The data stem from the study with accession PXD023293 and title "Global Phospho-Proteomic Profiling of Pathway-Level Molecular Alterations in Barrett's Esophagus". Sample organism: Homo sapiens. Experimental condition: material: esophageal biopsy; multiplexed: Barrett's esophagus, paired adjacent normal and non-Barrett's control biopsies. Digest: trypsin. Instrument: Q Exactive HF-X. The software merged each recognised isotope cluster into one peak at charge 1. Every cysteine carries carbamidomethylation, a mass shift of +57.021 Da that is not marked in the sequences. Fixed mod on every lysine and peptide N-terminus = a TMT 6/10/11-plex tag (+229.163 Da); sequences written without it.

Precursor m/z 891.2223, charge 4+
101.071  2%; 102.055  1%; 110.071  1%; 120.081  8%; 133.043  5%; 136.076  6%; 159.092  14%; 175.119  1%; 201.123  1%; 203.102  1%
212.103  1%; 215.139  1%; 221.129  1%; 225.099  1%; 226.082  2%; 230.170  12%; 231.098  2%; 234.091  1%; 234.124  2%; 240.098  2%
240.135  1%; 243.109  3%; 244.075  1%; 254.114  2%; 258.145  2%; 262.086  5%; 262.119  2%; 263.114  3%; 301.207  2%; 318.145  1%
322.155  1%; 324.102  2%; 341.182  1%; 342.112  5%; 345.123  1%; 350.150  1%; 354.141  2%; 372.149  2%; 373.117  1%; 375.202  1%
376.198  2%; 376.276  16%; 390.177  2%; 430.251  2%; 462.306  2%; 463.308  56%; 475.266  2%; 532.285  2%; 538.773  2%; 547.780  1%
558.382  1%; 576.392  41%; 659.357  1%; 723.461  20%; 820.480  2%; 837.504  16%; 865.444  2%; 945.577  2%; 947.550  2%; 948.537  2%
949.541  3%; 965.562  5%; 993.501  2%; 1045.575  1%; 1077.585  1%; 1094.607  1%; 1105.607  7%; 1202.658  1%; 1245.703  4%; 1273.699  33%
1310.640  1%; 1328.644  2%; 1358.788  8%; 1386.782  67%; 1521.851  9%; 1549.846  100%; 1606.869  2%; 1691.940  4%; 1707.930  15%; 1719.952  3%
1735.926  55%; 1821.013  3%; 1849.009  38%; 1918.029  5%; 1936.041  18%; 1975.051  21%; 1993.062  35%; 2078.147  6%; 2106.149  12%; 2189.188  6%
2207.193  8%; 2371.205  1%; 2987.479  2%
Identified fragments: 101.071 = Q immonium, 102.055 = E immonium, 120.081 = F immonium, 133.043 = C(cam) immonium, 136.076 = Y immonium, 159.092 = W immonium, 201.123 = int(LS), 203.102 = int(ET-CO), 215.139 = int(LT), 230.170 = intact tag, 231.098 = int(ET), 234.091 = int(TC-CO), 234.124 = int(NF-CO), 240.135 = int(LSG-H2O), 243.109 = int(QN), 244.075 = int(TC-H2O), 258.145 = int(LSG), 262.086 = int(TC), 262.119 = int(NF), 301.207 = b1, 322.155 = int(YW-CO), 350.150 = int(YW), 354.141 = int(EQN-H2O), 372.149 = int(EQN), 375.202 = int(NFI), 376.276 = y1, 390.177 = int(QNF), 430.251 = b2, 463.308 = y2, 558.382 = y3-H2O, 576.392 = y3, 723.461 = y4, 820.480 = y5-NH3, 837.504 = y5, 945.577 = b5, 947.550 = y6-H2O, 948.537 = y6-NH3, 949.541 = y6-NH3 isotope, 965.562 = y6, 1077.585 = y7-NH3, 1094.607 = y7, 1105.607 = b6, 1202.658 = b7, 1245.703 = a8, 1273.699 = b8, 1358.788 = a9, 1386.782 = b9, 1521.851 = a10, 1549.846 = b10, 1707.930 = a11, 1735.926 = b11, 1821.013 = a12, 1849.009 = b12, 1918.029 = b13-H2O, 1936.041 = b13, 1975.051 = b14-H2O, 1993.062 = b14, 2078.147 = a15, 2106.149 = b15, 2189.188 = b16-H2O, 2207.193 = b16
Sequence: AETGKCPALYWLSGLTCTEQNFISK
Confidence: confident, 99%
Modifications: only the fixed ones | Elemental formula: C151[13C]12H256N35[15N]3O46S2 | Monoisotopic mass: 3560.8616 Da | Matched intensity: 92% | Bond coverage: 21 of 24 | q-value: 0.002 | Source protein: S-formylglutathione hydrolase (ESD, P10768) | Protein positions: 40-64 | Taxon: Homo sapiens | Neutral mass: 3560.860 Da | Stretches of unproven order: T3-K5, C17-T18